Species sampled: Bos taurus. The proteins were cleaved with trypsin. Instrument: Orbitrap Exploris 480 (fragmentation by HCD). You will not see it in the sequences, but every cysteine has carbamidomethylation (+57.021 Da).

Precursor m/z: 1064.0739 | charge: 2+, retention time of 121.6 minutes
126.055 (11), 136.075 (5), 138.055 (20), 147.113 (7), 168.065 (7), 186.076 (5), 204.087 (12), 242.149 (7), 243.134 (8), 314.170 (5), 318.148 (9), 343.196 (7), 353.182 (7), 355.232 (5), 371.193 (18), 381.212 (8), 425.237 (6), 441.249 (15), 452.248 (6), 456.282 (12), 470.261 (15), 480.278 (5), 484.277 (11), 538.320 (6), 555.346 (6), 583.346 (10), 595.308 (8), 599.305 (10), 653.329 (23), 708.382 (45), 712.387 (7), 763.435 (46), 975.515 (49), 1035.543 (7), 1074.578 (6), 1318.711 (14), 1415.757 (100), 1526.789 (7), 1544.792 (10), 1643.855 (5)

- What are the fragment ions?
  147.113 [y1]; 381.212 [y3]; 480.278 [y4]; 763.435 [y7]; 975.515 [y9]; 1074.578 [y10]; 1318.711 [y12]; 1415.757 [y13]; 708.382 [y13²⁺]; 1544.792 [y14]; 1643.855 [y15]; 243.134 [b2]; 314.170 [b3]; 371.193 [b4]; 484.277 [b5]; 583.346 [b6]; 712.387 [b7]; 1526.789 [y14-H2O]; 353.182 [b4-H2O]; 1035.543 [b10-H2O]; 343.196 [a4]; 456.282 [a5]; 555.346 [a6]; 242.149 [AGL internal]; 441.249 [PPFV internal]; 595.308 [PDPSVV internal]; 653.329 [PPFVPD internal]; 136.075 [imm. Y]

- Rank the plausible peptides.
  LEAGLVEPPFVPDPSVVYAK 99%

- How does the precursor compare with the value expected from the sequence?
  The m/z should be 1064.0723 in theory, so the error is +1.5 ppm.